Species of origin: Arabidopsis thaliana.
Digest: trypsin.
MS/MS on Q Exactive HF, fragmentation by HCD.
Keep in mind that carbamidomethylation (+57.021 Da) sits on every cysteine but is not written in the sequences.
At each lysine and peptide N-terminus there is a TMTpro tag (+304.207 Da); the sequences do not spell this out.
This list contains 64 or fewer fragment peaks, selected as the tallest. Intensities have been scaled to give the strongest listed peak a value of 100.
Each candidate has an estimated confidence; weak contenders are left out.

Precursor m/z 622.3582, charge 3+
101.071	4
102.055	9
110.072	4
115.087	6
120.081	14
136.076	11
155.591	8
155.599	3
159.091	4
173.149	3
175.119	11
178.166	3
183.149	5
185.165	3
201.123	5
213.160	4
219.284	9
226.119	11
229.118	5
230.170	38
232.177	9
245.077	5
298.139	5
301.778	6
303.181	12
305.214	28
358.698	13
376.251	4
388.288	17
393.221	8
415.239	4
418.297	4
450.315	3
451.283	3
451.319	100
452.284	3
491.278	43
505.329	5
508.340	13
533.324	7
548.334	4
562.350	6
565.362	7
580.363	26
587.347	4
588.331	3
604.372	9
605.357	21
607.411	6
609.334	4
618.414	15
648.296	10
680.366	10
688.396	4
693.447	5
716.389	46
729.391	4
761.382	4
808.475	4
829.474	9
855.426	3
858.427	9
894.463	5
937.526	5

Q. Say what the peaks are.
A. y(1) +K at 451.319; y(2) +E at 580.363; y(3) +L at 693.447; y(4) +D at 808.475; b(1) +A at 376.251; b(2) +D at 491.278; b(3) +P at 588.331; b(4) +Q at 716.389; b(5) +L at 829.474; y(2)-H2O at 562.350; a(4) at 688.396; Q immonium at 101.071; E immonium at 102.055; tag ion at 305.214

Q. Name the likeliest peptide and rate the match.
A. ADPQLVEDLEK (confidence 99%)